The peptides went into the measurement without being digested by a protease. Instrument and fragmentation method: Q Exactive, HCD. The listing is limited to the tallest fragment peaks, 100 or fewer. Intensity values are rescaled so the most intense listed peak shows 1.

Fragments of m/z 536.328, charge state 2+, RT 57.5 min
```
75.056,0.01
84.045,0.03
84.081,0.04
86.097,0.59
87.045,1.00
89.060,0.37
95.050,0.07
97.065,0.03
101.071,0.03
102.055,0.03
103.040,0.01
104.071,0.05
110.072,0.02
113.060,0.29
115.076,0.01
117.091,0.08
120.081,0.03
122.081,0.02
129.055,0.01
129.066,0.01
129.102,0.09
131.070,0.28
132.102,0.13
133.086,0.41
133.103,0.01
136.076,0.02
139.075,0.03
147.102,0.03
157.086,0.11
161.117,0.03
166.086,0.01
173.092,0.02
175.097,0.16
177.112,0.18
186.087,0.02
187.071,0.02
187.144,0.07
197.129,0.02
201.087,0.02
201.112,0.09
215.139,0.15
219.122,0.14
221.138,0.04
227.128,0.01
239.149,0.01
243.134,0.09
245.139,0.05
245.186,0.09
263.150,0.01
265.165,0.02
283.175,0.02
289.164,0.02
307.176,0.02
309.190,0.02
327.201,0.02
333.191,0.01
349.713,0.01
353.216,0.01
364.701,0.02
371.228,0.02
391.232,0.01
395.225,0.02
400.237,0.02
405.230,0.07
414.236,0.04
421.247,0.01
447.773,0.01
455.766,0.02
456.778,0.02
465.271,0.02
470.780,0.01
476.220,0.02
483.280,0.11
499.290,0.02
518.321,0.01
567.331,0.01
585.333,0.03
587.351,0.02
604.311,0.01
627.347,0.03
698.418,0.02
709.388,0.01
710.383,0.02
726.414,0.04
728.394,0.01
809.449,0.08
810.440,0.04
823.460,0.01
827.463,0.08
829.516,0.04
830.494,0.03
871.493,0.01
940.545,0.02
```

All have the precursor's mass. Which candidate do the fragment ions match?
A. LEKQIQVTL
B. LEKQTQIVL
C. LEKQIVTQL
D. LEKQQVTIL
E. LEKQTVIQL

LEKQQVTIL, candidate D. Ion matches (b and y): 7 for A, 10 for B, 7 for C, 12 for D and 7 for E.

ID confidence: fairly high
Identified fragments: y1+ (132.102); y2+ (245.186); y7+ (829.516); b2+ (243.134); b3+ (371.228); b4+ (499.290); b5+ (627.347); b6+ (726.414); b7+ (827.463); b7++ (414.236); b8+ (940.545); b8++ (470.780); b3-H2O+ (353.216); b6-NH3+ (709.388); b7-H2O+ (809.449); b7-NH3+ (810.440); b7-H2O++ (405.230); a2+ (215.139); a6+ (698.418); imm E-H2O (84.045); imm K-NH3 (84.081); imm L/I (86.097); imm Q (101.071); imm E (102.055)